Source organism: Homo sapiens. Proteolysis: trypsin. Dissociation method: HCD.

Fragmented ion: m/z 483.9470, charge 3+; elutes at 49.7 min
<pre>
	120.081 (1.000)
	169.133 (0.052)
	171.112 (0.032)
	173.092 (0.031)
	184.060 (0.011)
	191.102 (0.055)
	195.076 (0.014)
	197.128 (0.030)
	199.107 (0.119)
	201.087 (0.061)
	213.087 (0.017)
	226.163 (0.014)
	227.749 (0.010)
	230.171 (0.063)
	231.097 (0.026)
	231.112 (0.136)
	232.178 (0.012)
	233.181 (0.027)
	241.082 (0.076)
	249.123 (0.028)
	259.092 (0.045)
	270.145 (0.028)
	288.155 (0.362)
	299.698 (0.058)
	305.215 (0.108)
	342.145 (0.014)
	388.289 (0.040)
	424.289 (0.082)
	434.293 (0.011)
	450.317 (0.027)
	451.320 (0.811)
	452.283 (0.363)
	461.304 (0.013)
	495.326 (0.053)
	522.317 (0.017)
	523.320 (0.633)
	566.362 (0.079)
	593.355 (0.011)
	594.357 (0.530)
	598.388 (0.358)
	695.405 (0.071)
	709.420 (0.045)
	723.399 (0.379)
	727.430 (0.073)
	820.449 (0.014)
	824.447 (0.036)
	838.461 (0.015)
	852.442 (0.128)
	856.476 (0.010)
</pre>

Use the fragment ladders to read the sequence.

Converting the precursor at m/z 483.9470 (3+) to neutral mass gives 1448.819 Da.

y series, read from the C-terminus, beginning at water plus a proton (19.018):
y1 451.320: +432.302 = K(+304.21)
y2 598.388: +147.068 = F
y3 727.430: +129.042 = E
y4 856.476: +129.046 = E
From: last y ion; to: whole peptide (MH+); difference: 593.35 = an unresolved gap

b fragments, read from the N-terminus, starting with one proton (1.007):
b1 452.283: +451.276 = F with the terminal +304.21
b2 523.320: +71.037 = A
b3 594.357: +71.037 = A
b4 723.399: +129.042 = E
b5 852.442: +129.043 = E
Going from the last b ion to the whole peptide (MH+ minus water): 579.37 = maybe F + K(+304.21); order not shown

The matched sequence, [TMTpro]-FAAEEFK[TMTpro], has a theoretical mass of 1448.816 Da.

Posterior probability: 0.99
Annotated peaks: F immonium 120.081 | int(AE-CO) 173.092 | int(AE) 201.087 | y1 2+ 226.163 | int(EE-CO) 231.097 | int(EE-H2O) 241.082 | int(EE) 259.092 | y2 2+ 299.698 | tag ion 305.215 | a1 424.289 | y1-NH3 434.293 | y1 451.320 | b1 452.283 | a2 495.326 | b2 523.320 | a3 566.362 | b3 594.357 | y2 598.388 | a4 695.405 | y3-H2O 709.420 | b4 723.399 | y3 727.430 | a5 824.447 | y4-H2O 838.461 | b5 852.442 | y4 856.476